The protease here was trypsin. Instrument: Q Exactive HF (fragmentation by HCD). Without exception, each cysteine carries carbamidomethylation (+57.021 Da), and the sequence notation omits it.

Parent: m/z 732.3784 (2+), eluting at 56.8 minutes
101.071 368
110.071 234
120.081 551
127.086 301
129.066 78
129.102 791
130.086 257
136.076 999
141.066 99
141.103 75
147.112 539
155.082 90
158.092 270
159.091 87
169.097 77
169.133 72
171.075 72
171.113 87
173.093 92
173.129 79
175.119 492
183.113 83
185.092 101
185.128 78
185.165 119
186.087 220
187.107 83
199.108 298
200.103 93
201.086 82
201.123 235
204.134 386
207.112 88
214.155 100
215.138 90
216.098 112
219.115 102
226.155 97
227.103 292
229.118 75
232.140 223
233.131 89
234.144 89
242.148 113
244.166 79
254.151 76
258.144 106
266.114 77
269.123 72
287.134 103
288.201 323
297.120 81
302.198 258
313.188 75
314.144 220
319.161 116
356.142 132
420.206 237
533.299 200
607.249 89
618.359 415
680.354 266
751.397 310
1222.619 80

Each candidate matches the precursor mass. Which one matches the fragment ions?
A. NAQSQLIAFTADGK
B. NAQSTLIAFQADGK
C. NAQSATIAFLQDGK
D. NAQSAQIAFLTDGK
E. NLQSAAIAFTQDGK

NAQSAQIAFLTDGK, labeled D.

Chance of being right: 0.99
Marked peaks:
y1	147.112
y2	204.134
y3	319.161
y4	420.206
y5	533.299
y6	680.354
y7	751.397
b2	186.087
b3	314.144
y1-H2O	129.102
y1-NH3	130.086
y2-NH3	187.107
b3-NH3	297.120
a2	158.092
internal-AQS-H2O	269.123
internal-AQS	287.134
internal-AQI	313.188
imm Q	101.071
imm F	120.081